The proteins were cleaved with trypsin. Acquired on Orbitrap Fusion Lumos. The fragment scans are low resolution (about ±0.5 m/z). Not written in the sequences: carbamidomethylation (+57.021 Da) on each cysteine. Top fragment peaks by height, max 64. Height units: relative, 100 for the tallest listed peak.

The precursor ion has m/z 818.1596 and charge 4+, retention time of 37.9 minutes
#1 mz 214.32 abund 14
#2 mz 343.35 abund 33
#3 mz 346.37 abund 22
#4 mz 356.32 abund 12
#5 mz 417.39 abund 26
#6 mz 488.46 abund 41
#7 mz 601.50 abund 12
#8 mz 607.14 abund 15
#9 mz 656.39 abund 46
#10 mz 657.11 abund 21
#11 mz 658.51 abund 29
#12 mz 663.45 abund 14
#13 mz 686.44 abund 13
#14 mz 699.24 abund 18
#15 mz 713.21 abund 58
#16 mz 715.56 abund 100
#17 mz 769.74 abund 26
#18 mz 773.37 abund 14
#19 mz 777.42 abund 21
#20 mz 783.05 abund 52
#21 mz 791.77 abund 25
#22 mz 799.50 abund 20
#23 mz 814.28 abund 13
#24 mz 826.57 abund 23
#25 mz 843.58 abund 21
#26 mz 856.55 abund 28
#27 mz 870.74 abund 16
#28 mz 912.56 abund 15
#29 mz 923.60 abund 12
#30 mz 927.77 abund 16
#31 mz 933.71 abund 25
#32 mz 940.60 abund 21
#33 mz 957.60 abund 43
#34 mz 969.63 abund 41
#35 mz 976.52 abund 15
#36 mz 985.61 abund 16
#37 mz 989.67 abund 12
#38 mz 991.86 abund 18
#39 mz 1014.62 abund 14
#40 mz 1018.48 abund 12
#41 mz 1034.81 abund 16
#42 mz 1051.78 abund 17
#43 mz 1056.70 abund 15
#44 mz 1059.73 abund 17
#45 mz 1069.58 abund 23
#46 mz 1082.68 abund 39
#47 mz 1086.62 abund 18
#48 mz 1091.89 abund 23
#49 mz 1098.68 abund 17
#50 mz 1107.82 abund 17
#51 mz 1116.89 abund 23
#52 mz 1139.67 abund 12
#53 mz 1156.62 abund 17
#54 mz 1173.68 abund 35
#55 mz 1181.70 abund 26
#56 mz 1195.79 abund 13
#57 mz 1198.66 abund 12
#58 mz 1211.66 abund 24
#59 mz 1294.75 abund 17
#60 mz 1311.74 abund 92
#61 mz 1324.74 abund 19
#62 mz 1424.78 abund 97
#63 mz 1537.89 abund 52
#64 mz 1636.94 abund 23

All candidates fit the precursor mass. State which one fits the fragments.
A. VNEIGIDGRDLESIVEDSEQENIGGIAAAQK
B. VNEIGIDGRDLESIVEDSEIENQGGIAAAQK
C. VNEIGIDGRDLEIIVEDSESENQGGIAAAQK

Which one? C, VNEIGIDGRDLEIIVEDSESENQGGIAAAQK. b and y ion matches: 15 for A, 18 for B and 24 for C.

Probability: 99%
Annotated peaks:
b2 214.32
b3 343.35
y3 346.37
y4 417.39
y5 488.46
y6 601.50
b12^2+ 656.39
y7 658.51
b13^2+ 713.21
y8 715.56
b14^2+ 769.74
y9-17 826.57
y9 843.58
y18^2+ 923.60
y10-17 940.60
y10 957.60
b10 1069.58
y11 1086.62
y12-17 1156.62
y12 1173.68
b12-17 1294.75
b12 1311.74
b13 1424.78
b14 1537.89
b15 1636.94